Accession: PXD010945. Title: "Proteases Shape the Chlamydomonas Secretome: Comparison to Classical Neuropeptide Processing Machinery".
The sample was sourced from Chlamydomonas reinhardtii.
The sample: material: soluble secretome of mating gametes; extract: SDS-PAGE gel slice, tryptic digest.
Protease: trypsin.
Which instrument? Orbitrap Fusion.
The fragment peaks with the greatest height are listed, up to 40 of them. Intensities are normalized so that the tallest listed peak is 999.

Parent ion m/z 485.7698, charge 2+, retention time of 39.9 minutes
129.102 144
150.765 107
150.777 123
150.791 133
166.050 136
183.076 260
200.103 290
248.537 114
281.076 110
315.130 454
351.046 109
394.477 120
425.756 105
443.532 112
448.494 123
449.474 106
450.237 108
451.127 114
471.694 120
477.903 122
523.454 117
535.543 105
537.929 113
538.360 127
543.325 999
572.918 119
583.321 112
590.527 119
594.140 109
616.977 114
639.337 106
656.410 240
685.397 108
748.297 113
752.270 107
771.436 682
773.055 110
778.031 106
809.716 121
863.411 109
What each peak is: {"y5": 543.325, "y6": 656.410, "y7": 771.436, "b2": 200.103, "b3": 315.130, "b2-NH3": 183.076}
Proposed sequence: AQDLPATVR
Estimated confidence: strong
Modifications: none
Theoretical neutral mass: 969.5243 Da
Cleavages seen: 3 of 8
Protein's organism: Chlamydomonas reinhardtii
Precursor neutral mass: 969.525 Da
Order taken from the database: A1-Q2, P5-R9